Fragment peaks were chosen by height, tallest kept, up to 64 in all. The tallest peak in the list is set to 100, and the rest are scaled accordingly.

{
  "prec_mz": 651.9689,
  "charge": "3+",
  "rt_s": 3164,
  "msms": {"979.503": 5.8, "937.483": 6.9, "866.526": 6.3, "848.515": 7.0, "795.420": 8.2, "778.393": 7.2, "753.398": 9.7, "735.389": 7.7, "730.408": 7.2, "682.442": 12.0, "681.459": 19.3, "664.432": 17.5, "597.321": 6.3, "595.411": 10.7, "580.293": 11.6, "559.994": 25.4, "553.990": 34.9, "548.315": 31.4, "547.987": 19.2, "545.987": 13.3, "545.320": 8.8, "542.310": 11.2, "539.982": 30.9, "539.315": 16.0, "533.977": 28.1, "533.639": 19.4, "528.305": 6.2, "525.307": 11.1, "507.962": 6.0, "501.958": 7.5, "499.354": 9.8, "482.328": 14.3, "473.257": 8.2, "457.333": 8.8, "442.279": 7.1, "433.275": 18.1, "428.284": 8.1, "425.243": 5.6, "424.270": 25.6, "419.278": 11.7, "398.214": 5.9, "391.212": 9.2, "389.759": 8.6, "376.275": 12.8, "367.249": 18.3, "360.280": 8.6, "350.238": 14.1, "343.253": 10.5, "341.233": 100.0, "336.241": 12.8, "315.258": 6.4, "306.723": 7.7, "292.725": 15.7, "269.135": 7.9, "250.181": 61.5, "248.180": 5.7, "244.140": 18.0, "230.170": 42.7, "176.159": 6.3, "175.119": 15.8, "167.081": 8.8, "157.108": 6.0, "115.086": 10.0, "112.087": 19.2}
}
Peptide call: [TMT6plex]-LRLS[Phospho]PS[Phospho]PTSQRS[Phospho]R
ID confidence: tentative
Other candidates: [TMT6plex]-LRLS[Phospho]PSPTS[Phospho]QRS[Phospho]R [doubtful]; [TMT6plex]-LRLSPS[Phospho]PTS[Phospho]QRS[Phospho]R [doubtful]; [TMT6plex]-LRLS[Phospho]PSPT[Phospho]SQRS[Phospho]R [doubtful]
From protein: Prelamin-A/C (LMNA, P02545)
Protein's organism: Homo sapiens
What each peak is for the leading candidate: 175.119: y1; 343.253: b1; 499.354: b2; 250.181: b2(2+); 306.723: b3(2+); 157.108: y1-H2O; 244.140: y2-H3PO4; 482.328: b2-NH3; 595.411: b3-NH3; 681.459: b4-H3PO4; 341.233: b4-H3PO4(2+); 389.759: b5-H3PO4(2+); 473.257: b6-H3PO4(2+); 315.258: a1; 112.087: R-NH3 immonium; 230.170: intact tag

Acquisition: Organism(s): Homo sapiens. The protease used was trypsin. Instrument = Q Exactive.